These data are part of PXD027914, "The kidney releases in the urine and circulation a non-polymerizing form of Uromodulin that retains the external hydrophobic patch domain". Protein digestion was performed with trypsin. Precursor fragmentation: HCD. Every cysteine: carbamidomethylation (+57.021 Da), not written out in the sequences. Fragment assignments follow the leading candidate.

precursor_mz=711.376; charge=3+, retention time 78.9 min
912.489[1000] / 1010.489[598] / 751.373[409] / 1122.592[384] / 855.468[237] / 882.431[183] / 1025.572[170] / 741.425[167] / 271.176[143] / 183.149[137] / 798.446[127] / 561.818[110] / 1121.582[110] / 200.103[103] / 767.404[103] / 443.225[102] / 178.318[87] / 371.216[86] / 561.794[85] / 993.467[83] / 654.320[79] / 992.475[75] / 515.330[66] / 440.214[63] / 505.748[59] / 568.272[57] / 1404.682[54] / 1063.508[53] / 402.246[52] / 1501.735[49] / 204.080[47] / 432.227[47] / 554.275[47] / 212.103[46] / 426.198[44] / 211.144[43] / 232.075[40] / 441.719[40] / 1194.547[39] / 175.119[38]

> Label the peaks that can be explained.
175.12,y1
402.25,y3
515.33,y4
741.43,y6
371.22,y6^2
798.45,y7
855.47,y8
912.49,y9
1025.57,y10
561.82,y11^2
443.23,b4
654.32,b6
767.40,b7
882.43,b8
441.72,b8^2
1010.49,b9
505.75,b9^2
554.28,b10^2
271.18,y2-NH3
426.20,b4-NH3
992.48,b9-H2O
993.47,b9-NH3
183.15,int PL-CO
211.14,int PL
212.10,int PN
440.21,int PNLD
568.27,int PNLDQ

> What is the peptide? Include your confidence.
KGEQPNLDQPLGGGPEINLR
How sure: 0.99
Alternative assignments: -

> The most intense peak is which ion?
mz=912.489; ion=y9; description=the last 9 residues (GGGPEINLR), charge 1+

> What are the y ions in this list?
y1, y3, y4, y6, y7, y8, y9, y10 and y11.

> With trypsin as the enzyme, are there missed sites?
1 missed, following K1.